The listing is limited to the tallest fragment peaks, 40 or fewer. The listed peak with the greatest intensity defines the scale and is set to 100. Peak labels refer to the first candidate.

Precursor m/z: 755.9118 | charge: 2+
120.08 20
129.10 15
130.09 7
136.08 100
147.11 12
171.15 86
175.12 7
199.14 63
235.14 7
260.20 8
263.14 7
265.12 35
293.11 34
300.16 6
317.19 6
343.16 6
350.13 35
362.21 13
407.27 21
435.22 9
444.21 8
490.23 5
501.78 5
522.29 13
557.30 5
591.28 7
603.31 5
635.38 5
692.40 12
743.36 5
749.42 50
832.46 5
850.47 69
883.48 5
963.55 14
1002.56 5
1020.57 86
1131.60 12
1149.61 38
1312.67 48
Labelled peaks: 147.11 (y1), 260.20 (y2), 407.27 (y3), 522.29 (y4), 635.38 (y5), 692.40 (y6), 749.42 (y7), 850.47 (y8), 963.55 (y9), 1020.57 (y10), 1149.61 (y11), 1312.67 (y12), 199.14 (b2), 362.21 (b3), 129.10 (y1-18), 130.09 (y1-17), 832.46 (y8-18), 1002.56 (y10-18), 501.78 (y10-18^2), 1131.60 (y11-18), 171.15 (a2), 235.14 (internal-VY-28), 263.14 (internal-VY), 265.12 (internal-YE-28), 293.11 (internal-YE), 300.16 (internal-EGL), 343.16 (internal-GGLD), 350.13 (internal-YEG), 120.08 (immonium F), 136.08 (immonium Y)
Sequence: VVYEGLTGGLDFLK
Assignment confidence: 0.99
Not ruled out: n/a
Mods: none
Elemental formula: C71H111N15O21
Explained intensity: 93%
Backbone bonds with an ion: 12 of 13
Precursor neutral mass: 1509.809 Da
Order not fixed by the main ion series: none

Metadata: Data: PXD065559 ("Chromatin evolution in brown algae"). The study surveys histone post-translational modifications across brown algae and an outgroup to trace chromatin evolution. Histones from fertile gametophytes of several species were profiled by mass spectrometry to identify modifications, alongside ChIP-seq and RNA-seq. Experimental condition: organism: Undaria pinnatifida; medium: Provasoli enriched seawater; extract: acid-extracted histones, in-gel trypsin digest; method: Orbitrap Astral, data-dependent acquisition. The peptides result from digestion with trypsin. The experiment used HCD for fragmentation.